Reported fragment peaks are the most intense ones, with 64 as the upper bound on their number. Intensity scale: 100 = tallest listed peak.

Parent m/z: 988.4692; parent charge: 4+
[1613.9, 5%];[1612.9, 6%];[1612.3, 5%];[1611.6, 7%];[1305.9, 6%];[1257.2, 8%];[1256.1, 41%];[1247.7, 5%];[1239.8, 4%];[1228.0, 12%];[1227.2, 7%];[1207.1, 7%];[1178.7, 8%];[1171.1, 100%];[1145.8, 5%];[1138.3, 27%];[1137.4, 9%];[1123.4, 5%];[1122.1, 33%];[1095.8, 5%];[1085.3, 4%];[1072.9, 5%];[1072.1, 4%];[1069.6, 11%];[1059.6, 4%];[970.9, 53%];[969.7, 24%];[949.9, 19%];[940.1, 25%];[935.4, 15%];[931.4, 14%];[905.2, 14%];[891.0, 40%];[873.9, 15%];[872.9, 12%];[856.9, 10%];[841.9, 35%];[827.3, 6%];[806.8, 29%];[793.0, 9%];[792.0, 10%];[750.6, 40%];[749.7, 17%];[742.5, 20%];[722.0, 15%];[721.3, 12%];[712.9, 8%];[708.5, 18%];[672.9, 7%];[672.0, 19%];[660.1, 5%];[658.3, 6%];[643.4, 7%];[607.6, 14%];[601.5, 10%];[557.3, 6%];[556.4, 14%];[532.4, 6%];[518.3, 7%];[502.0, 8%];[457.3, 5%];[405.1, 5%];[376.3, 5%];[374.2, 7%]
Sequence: [TMT6plex]-QVVSVVQDEEVGLPFEASPES[Phospho]PPPAS[Phospho]PDGVTEIR 85%; alternatively [TMT6plex]-QVVSVVQDEEVGLPFEAS[Phospho]PESPPPAS[Phospho]PDGVTEIR 5%
The fragments leave the site open.
Mods: a TMT 6/10/11-plex tag on the N-terminus, phosphorylation on S21 and phosphorylation on S26 | Chemical formula: C164[13C]4H267N40[15N]O64P2 | Bond coverage: 15 of 33 | Protein: Protein Niban 2 (NIBAN2, Q96TA1) | Organism: Homo sapiens | Neutral mass: 3949.848 Da
Fragment annotation for the first candidate:
m/z 841.9: b6
m/z 1122.1: y20²⁺
m/z 806.8: b13²⁺
m/z 969.7: b7
m/z 742.5: b5
m/z 672.0: b10²⁺
m/z 708.5: y13²⁺
m/z 556.4: b3
m/z 905.2: y16²⁺
m/z 607.6: b9²⁺
m/z 792.0: y14²⁺
m/z 1227.2: y22²⁺
m/z 518.3: y4
m/z 643.4: b4
m/z 557.3: b3+i
m/z 457.3: b2
m/z 1072.9: y20-H3PO4²⁺
m/z 1072.1: b18²⁺

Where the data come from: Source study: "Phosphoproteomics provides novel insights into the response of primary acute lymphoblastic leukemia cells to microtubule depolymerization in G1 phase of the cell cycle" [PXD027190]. Species: Homo sapiens. The sample: strain: ALL-5 primary acute lymphoblastic leukemia cells; material: cells (G1 phase, elutriated); health: acute lymphoblastic leukemia; medium: Iscove's Modified Dulbecco's Medium with supplements; extract: phosphopeptide enriched (TiO2 and Fe-NTA). enzyme=trypsin. Which instrument? Orbitrap Fusion Lumos. MS2 resolution: low (0.5 m/z tolerance).